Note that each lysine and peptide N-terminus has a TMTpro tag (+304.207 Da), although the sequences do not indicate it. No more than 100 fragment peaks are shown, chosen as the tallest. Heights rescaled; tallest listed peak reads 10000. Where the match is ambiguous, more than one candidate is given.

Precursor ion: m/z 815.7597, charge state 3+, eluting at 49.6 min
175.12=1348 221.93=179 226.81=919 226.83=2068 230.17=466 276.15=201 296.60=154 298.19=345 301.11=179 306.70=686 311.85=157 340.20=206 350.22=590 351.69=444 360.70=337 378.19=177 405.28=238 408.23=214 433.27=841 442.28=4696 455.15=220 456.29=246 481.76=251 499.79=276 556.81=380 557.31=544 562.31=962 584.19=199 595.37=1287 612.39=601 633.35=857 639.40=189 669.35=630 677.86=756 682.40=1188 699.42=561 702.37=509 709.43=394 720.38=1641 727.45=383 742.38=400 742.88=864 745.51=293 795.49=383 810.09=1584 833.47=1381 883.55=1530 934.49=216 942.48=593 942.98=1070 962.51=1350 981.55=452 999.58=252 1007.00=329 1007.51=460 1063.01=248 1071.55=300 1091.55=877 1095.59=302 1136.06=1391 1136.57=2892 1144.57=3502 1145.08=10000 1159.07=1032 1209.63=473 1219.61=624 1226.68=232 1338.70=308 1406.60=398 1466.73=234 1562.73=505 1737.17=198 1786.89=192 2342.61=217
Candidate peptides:
#1 QQ[+0.9840]ASLEEQNNDALSPAIRR 98%
Mods: deamidation on Q2
Elemental formula: C95[13C]7H170N30[15N]2O37
Calculated mass: 2444.2580 Da
Explained intensity: 51%
Bond coverage: 14 of 18
Order taken from the database: A12-L13, P15-R18
Peak identities: y8++ at 442.28; b4+ at 720.38; parent-NH3+++ at 810.09; y8+ at 883.55; b5+ at 833.47; b6+ at 962.51; y1+ at 175.12; y5-NH3+ at 595.37; y6-NH3+ at 682.40; y17++ iso1 at 942.98; b2+ at 562.31; b7+ at 1091.55; b3+ at 633.35; b1+ at 433.27; y12++ at 677.86; y5++ at 306.70; y12-NH3++ at 669.35; b8+ at 1219.61; y5+ at 612.39; y17++ at 942.48; y6++ at 350.22; y6+ at 699.42; b4-H2O+ at 702.37; b11+ at 1562.73; y11-NH3+ at 1209.63; y18++ iso1 at 1007.51; y9-NH3+ at 981.55; y13++ at 742.38; y7-NH3+ at 795.49; y10++ at 556.81; y5-NH3++ at 298.19; y18++ at 1007.00; y10-NH3+ at 1095.59; y9++ at 499.79; a1+ at 405.28; y13-NH3+ at 1466.73; internal-NDA at 301.11

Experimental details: Proteolysis: trypsin. The mass spectrometer was Orbitrap Fusion Lumos.